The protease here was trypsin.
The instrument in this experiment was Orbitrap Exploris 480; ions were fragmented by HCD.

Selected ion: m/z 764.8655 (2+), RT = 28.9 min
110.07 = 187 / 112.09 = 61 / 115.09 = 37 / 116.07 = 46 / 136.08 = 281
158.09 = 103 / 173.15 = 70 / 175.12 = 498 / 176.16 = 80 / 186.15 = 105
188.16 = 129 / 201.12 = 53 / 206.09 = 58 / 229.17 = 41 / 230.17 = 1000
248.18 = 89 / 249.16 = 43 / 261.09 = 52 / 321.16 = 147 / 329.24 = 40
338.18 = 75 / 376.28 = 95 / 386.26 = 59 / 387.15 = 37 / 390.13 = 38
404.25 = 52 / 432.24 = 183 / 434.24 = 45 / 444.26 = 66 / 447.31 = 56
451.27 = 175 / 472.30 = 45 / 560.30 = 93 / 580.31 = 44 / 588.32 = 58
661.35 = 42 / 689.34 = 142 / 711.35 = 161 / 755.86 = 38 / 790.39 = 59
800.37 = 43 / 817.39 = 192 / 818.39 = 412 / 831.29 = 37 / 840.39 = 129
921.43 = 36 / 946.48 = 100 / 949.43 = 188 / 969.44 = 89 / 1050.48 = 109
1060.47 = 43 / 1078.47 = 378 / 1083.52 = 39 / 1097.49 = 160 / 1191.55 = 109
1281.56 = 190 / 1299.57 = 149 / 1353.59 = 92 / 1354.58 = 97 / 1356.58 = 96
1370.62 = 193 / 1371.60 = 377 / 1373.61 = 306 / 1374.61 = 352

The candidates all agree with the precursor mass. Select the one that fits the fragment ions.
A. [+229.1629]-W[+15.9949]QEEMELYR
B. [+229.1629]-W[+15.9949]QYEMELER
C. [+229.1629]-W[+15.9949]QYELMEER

The answer is A. b and y ions matched: 15 for A, 5 for B and 5 for C.

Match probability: 90%
Ion assignments:
175.12,y1
338.18,y2
451.27,y3
580.31,y4
711.35,y5
840.39,y6
969.44,y7
1097.49,y8
432.24,b1
560.30,b2
689.34,b3
818.39,b4
949.43,b5
1078.47,b6
1191.55,b7
158.09,y1-NH3
321.16,y2-NH3
434.24,y3-NH3
800.37,b4-H2O
1060.47,b6-H2O
404.25,a1
661.35,a3
790.39,a4
921.43,a5
1050.48,a6
755.86,prec-H2O++
261.09,int. EM
387.15,int. QEE
390.13,int. EEM
112.09,imm(R-NH3)
136.08,imm(Y)
230.17,tag ion